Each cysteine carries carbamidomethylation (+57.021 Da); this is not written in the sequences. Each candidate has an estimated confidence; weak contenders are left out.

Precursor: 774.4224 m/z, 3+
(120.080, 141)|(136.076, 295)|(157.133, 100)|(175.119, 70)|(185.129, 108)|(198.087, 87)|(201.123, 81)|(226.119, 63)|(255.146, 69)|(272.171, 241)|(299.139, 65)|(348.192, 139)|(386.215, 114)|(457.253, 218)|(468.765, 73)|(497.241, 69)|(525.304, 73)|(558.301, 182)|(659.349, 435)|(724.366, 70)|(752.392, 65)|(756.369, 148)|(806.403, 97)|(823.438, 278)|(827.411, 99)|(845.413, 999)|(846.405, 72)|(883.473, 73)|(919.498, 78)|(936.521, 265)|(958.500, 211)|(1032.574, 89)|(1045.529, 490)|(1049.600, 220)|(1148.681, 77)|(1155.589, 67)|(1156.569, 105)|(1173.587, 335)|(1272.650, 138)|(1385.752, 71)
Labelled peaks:
845.413: y8+
1045.529: y10+
659.349: y6+
1173.587: y11+
136.076: imm. Y
823.438: b7+
936.521: b8+
272.171: y2+
1049.600: b9+
457.253: y4+
958.500: y9+
558.301: y5+
756.369: y7-H2O+
348.192: b3+
1272.650: y12+
386.215: y3+
185.129: b2+
1156.569: y11-NH3+
157.133: a2+
806.403: b7-NH3+
1032.574: b9-NH3+
201.123: internal-SL
919.498: b8-NH3+
1148.681: b10+
1385.752: y13+
724.366: b6+
175.119: y1+
497.241: internal-AYYV
255.146: y2-NH3+
Candidate sequences:
- LAYYVNVLLVQSLADTTANPR: secure
Modified residues: none
Calculated monoisotopic mass: 2320.2427 Da
Precursor mass error: +1.2 ppm
Matched intensity: 87%
Source protein: Serine aminopeptidase S33 domain-containing protein (TGME49_286580, S8F5C0)
Protein positions: 499-519
Organism: Toxoplasma gondii
Residues the ladder does not order: L1-A2, Y4-N6, A14-D15

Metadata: The sample analysed here came from Toxoplasma gondii ME49. Protease for the digest: trypsin. Note that the instrument was Orbitrap Eclipse.